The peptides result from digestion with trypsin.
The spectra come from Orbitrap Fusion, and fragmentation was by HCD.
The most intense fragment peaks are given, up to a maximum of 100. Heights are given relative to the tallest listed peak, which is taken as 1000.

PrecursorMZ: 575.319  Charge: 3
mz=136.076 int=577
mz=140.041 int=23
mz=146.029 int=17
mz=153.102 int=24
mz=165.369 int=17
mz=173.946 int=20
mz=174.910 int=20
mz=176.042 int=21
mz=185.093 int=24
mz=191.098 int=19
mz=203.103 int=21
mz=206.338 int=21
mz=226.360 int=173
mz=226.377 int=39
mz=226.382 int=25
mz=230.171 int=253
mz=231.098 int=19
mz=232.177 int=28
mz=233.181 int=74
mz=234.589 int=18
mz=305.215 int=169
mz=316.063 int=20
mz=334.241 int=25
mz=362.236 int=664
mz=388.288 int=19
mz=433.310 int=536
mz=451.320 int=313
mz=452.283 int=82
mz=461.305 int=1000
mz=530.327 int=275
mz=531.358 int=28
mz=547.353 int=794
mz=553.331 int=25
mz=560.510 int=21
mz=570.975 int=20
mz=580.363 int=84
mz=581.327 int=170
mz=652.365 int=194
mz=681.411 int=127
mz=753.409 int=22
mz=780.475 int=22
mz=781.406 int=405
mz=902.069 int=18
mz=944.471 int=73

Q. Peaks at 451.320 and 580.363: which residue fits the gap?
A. A difference of 129.043 is observed; it matches glutamate (E), residue mass 129.043.

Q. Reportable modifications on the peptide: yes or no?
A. Yep: a TMTpro tag on the N-terminus and a TMTpro tag on K9.

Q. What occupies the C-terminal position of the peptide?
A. Lysine, i.e. K.

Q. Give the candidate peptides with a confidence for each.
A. [+304.2071]-FEAEYVTEK[+304.2071]
Estimated confidence: high, 99%

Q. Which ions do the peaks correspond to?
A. 136.08 immonium Y; 305.22 whole tag; 433.31 y1-H2O; 451.32 y1; 452.28 b1; 553.33 a2; 580.36 y2; 581.33 b2; 652.37 b3; 681.41 y3; 753.41 a4; 780.48 y4; 781.41 b4; 944.47 b5

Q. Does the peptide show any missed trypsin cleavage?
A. None present.

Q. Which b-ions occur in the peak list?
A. b1, b2, b3, b4 and b5.

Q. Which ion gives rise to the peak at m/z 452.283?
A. The peak at m/z 452.283 belongs to b1, i.e. the first residue (F), charge 1+.

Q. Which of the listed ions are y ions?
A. y1, y2, y3 and y4.